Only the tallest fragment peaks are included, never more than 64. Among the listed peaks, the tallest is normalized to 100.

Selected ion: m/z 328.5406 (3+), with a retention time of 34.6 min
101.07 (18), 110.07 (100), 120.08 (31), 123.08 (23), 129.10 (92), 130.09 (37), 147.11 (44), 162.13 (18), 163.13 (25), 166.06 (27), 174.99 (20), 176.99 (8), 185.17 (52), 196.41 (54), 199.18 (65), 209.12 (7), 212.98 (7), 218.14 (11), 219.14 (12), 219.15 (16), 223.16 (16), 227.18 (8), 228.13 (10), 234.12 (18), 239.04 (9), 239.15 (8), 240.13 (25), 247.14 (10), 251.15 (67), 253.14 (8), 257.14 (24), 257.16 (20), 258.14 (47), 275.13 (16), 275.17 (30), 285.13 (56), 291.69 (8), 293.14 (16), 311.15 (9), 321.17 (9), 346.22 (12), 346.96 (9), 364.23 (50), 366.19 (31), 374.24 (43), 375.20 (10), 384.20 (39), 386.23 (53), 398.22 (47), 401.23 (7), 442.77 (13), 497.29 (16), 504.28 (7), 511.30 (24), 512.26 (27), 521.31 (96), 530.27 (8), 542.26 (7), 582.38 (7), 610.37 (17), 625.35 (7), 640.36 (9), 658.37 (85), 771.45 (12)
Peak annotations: y1+ (147.11); y2+ (275.17); y3+ (374.24); y4+ (521.31); y5+ (658.37); y6+ (771.45); y6++ (386.23); y7++ (442.77); b5+ (610.37); y1-H2O+ (129.10); y1-NH3+ (130.09); y2-H2O+ (257.16); y2-NH3+ (258.14); y4-NH3+ (504.28); y5-NH3++ (321.17); a2+ (185.17); a5+ (582.38); internal LL-CO (199.18); internal FV-CO (219.15); internal LH-CO (223.16); internal LL (227.18); internal VQ (228.13); internal FV (247.14); internal LH (251.15); internal HF-CO (257.14); internal HF (285.13); internal LLH (364.23); internal FVQ (375.20); internal HFV (384.20); internal LHF (398.22); internal LHFV (497.29); internal LLHF (511.30); internal HFVQ (512.26); imm(Q) (101.07); imm(H) (110.07); imm(F) (120.08)
Peptide: VLLHFVQK (very high, 99%)
Modified residues: none
Formula: C48H78N12O10
Calculated mass: 982.5964 Da
Explained intensity: 76%
Backbone bonds with an ion: 7 of 7
Source protein: Prostamide/prostaglandin F synthase (PRXL2B, Q8TBF2)
Position in protein: 158-165
Precursor neutral mass: 982.600 Da
Residues whose order the peaks leave open: none

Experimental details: The analysed material came from Homo sapiens. Sample conditions: strain: HEK293; material: cells; fraction: 13. Cleavage enzyme: trypsin. Fragmentation | HCD.